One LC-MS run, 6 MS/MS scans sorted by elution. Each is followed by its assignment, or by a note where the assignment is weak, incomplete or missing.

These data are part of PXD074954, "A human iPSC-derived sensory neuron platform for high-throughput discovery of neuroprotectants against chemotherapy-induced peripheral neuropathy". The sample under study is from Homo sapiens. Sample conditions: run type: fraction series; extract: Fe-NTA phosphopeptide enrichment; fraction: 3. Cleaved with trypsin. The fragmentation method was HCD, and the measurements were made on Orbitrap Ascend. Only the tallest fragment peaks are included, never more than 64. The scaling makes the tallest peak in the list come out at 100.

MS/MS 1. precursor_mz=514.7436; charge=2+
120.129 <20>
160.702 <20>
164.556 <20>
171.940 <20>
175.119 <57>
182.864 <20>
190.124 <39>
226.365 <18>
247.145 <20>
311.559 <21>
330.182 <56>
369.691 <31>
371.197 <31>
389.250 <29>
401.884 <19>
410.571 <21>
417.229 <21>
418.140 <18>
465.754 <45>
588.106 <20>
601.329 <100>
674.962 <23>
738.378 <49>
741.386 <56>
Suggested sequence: no reliable match

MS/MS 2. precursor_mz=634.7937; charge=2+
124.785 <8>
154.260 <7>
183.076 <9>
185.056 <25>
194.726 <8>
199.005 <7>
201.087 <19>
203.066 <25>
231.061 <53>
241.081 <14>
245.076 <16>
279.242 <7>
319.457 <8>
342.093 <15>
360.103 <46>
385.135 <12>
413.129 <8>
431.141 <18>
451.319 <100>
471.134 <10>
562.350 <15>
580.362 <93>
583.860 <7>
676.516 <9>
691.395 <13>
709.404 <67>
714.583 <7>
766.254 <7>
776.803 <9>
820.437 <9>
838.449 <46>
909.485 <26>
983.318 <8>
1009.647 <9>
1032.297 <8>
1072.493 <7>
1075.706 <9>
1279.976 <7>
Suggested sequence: none found

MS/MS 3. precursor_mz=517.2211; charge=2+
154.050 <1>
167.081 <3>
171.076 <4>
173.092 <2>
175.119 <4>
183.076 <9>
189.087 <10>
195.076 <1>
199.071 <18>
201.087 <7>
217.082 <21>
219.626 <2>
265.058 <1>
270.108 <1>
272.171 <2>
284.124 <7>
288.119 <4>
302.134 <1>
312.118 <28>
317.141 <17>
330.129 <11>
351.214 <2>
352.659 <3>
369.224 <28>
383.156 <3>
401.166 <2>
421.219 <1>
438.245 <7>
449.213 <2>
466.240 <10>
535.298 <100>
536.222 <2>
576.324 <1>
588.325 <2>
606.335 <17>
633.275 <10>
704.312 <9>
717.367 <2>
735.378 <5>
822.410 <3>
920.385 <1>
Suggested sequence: (+42.01)-ASEAPS(+79.97)PPR
Reliability: high, 99%
Alternative assignments: none
Labelled peaks: 535.298 y5-H3PO4 | 312.118 b3-H2O | 369.224 y3 | 217.082 internal SE | 199.071 internal SE-H2O | 317.141 y5(2+) | 606.335 y6-H3PO4 | 330.129 b3 | 633.275 y5 | 189.087 internal SE-CO | 183.076 b2-H2O | 704.312 y6 | 201.087 b2 | 438.245 y4-H3PO4 | 735.378 y7-H3PO4 | 288.119 internal SEA | 175.119 y1 | 822.410 y8-H3PO4 | 383.156 b4-H2O | 352.659 y6(2+) | 351.214 y3-H2O | 536.222 y4 | 401.166 b4 | 173.092 a2 | 272.171 y2 | 219.626 y4-H3PO4(2+) | 302.134 a3 | 265.058 internal PS(+79.97) | 270.108 internal SEA-H2O | 920.385 y8

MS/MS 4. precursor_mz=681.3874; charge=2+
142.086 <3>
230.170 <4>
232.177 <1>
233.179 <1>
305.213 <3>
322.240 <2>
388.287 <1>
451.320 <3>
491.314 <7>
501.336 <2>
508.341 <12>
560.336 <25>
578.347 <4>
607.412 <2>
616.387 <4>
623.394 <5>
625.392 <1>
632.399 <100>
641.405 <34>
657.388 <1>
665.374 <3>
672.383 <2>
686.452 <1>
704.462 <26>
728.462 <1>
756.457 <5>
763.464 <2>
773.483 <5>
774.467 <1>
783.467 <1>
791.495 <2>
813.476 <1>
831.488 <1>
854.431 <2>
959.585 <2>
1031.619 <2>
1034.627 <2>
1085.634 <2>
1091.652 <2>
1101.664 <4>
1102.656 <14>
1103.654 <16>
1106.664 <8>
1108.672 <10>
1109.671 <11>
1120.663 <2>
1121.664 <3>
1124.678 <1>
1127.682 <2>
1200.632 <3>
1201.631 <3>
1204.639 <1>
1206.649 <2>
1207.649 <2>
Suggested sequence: (+304.21)-LT(+79.97)PSAGK(+304.21)
Reliability: fairly high, 90%
Alternative assignments: none
Labelled peaks: 632.399 precursor-H3PO4(2+) | 508.341 y2 | 491.314 y2-NH3 | 756.457 b5-H3PO4 | 305.213 whole tag | 451.320 y1 | 672.383 precursor-H2O(2+) | 501.336 b2-H3PO4 | 854.431 b5 | 763.464 y5 | 813.476 b6-H3PO4

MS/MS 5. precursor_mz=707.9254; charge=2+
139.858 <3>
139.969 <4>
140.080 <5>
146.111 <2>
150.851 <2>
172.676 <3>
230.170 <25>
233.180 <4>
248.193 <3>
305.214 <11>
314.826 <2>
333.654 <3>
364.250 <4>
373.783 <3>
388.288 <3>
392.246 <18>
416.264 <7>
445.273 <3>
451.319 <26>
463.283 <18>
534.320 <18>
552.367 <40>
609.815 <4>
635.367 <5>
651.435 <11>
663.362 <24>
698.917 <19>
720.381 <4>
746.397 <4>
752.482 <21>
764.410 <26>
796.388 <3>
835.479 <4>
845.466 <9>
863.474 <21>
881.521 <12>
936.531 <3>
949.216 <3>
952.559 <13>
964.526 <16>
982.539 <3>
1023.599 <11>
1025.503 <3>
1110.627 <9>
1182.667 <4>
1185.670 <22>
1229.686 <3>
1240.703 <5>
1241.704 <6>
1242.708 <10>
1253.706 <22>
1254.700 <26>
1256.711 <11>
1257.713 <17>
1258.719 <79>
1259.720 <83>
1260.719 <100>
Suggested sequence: (+304.21)-SAAETVTK(+304.21)
Reliability: high, 98%
Alternative assignments: none
Labelled peaks: 552.367 y2 | 451.319 y1 | 764.410 b5 | 663.362 b4 | 752.482 y4 | 863.474 b6 | 698.917 precursor-H2O(2+) | 534.320 b3 | 392.246 b1 | 463.283 b2 | 964.526 b7 | 952.559 y6 | 881.521 y5 | 651.435 y3 | 1023.599 y7 | 305.214 whole tag | 845.466 b6-H2O | 635.367 a4 | 835.479 a6 | 364.250 a1 | 746.397 b5-H2O | 445.273 b2-H2O | 936.531 a7

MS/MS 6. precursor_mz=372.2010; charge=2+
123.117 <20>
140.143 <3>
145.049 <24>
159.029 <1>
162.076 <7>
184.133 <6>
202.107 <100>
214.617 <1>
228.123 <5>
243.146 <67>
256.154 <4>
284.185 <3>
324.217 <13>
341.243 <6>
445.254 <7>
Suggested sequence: not identified